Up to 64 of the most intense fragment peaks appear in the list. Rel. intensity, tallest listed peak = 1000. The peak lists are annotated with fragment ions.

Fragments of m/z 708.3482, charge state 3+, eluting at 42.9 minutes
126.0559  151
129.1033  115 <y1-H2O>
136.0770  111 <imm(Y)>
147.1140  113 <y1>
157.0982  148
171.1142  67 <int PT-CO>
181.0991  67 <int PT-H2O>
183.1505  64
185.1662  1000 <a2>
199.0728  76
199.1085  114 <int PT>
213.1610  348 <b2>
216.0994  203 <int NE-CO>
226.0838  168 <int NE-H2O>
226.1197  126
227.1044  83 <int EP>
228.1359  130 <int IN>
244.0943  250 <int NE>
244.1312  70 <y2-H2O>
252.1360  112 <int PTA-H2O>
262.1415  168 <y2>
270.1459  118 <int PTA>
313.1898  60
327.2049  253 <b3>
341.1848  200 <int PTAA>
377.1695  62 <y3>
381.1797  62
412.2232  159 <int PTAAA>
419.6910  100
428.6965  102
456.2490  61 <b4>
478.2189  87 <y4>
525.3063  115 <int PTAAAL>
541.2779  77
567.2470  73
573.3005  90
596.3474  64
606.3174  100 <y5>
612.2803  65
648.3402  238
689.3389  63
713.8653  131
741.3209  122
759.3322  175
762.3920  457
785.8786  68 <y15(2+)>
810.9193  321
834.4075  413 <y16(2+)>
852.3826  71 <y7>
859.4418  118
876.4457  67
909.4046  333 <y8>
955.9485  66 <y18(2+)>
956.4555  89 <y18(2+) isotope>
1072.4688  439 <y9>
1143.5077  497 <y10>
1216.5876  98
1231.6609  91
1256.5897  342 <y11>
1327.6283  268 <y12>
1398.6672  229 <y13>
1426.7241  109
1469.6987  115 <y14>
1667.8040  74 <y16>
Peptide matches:
1. VINEPTAAALAYGMDKTDDK 99%
Elemental formula: C91H147N23O33S
Monoisotopic mass: 2122.0252 Da
Precursor error: -1.2 ppm
Cleavages seen: 17 of 19
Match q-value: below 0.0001
Protein: Heat shock 70 kDa protein cognate 5 (LOC113505692, A0A7E5WTY1)
Taxon: Trichoplusia ni
Order taken from the database: V1-I2, M14-D15

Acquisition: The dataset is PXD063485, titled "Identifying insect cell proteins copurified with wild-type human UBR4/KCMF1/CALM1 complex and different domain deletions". Sample source (organism): Trichoplusia ni. Recorded for this sample: strain: High Five cells; material: purified recombinant human UBR4/KCMF1/CALM1 complex with copurified insect proteins; extract: HisTrap affinity and size-exclusion purification. Proteins were digested with trypsin. MS instrument: Orbitrap Exploris 480 | fragmentation: HCD.